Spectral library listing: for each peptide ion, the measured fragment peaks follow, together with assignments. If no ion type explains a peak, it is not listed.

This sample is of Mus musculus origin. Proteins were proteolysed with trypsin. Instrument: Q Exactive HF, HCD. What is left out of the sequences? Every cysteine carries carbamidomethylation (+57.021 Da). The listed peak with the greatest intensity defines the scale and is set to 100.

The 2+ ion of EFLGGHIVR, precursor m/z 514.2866
120.081 : 75 imm(F); 143.117 : 6 int. LG-CO; 158.092 : 15 y1-NH3; 171.113 : 11 int. LG; 175.118 : 100 y1;
249.122 : 77 a2; 252.107 : 7 int. GGH; 259.106 : 13 b2-H2O; 274.186 : 13 y2; 277.118 : 22 b2;
291.177 : 5 y5++; 319.688 : 17 y6++; 365.191 : 12 int. LGGH; 376.233 : 5 y7++; 387.268 : 7 y3;
390.207 : 15 b3; 581.348 : 15 y5; 621.335 : 5 y6-NH3; 638.371 : 90 y6; 751.457 : 50 y7
Est. probability: 99%

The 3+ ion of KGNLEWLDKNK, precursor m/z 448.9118
129.102 : 72 y1-H2O; 130.086 : 17 y1-NH3; 147.113 : 16 y1; 159.091 : 100 imm(W); 169.097 : 3 b2-NH3;
172.071 : 12 int. GN; 198.123 : 5 b4-H2O++; 243.143 : 6 y2-H2O; 244.128 : 24 y2-NH3; 261.155 : 31 y2;
283.139 : 19 b3-NH3; 285.155 : 7 int. GNL; 300.168 : 10 b3; 358.169 : 9 int. DKN; 372.222 : 3 y3-NH3;
385.253 : 7 a4; 389.251 : 14 y3; 396.225 : 15 b4-NH3; 413.252 : 12 b4; 486.264 : 3 y4-H2O;
487.251 : 6 y4-NH3; 504.277 : 31 y4; 514.295 : 5 a5; 524.280 : 3 b5-H2O; 525.265 : 16 b5-NH3;
542.291 : 19 b5; 617.360 : 19 y5; 710.361 : 9 b6-H2O; 728.366 : 7 b6; 803.435 : 11 y6
Est. probability: 99%